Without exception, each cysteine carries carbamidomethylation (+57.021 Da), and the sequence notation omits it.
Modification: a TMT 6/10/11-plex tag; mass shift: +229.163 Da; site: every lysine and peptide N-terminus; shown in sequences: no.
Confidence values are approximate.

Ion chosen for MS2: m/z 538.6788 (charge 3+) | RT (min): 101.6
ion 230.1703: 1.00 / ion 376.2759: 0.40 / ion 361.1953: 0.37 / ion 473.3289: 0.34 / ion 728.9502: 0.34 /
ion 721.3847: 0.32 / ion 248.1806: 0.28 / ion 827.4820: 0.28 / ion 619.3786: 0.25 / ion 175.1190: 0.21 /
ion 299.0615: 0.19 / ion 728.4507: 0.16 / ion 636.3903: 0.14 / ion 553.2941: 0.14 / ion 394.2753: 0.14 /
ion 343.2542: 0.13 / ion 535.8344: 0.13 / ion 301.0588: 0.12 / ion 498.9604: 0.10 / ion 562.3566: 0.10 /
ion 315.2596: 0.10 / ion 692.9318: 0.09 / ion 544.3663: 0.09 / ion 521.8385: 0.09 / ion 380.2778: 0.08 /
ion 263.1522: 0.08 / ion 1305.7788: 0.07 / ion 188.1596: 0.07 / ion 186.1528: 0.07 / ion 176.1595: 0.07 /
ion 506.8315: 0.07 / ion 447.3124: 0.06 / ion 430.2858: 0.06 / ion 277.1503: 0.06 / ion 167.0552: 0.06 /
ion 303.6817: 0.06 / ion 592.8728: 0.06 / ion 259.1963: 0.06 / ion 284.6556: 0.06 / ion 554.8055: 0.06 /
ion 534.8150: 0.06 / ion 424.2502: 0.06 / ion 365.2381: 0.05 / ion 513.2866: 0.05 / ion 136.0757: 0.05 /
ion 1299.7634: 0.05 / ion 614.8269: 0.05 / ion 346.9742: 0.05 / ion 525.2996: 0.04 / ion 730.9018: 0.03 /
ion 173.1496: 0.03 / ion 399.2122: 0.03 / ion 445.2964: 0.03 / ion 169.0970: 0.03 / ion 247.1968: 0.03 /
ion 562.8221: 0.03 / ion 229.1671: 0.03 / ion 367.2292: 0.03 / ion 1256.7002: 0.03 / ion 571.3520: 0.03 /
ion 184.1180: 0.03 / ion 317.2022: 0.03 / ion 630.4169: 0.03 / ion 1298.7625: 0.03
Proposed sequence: ISKPGEAPK (secure)
Modifications: only the fixed ones
Mass error: +1.5 ppm
Intensity explained: 39%
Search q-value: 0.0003
From protein: E3 ubiquitin-protein ligase UBR2 (UBR2, Q8IWV8)
Residues: 956-964
Order taken from the database: P4-E6
Assigned peaks: 230.1703 -> whole tag, 315.2596 -> a(1), 343.2542 -> b(1), 376.2759 -> y(1), 394.2753 -> b(3)^2+, 430.2858 -> b(2), 473.3289 -> y(2), 535.8344 -> b(6)^2+, 544.3663 -> y(3), 571.3520 -> b(7)^2+, 592.8728 -> y(7)^2+, 636.3903 -> y(8)^2+, 827.4820 -> y(6)

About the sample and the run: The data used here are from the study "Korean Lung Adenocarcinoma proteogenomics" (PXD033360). organism=Homo sapiens. Recorded for this sample: material: lung tissue; clinical group: never-smoker lung adenocarcinoma without EGFR or ALK alteration; extract: tryptic peptides, high-pH reversed-phase fraction, global proteome; fraction: 19. Enzyme: trypsin. Setup: Q Exactive, HCD.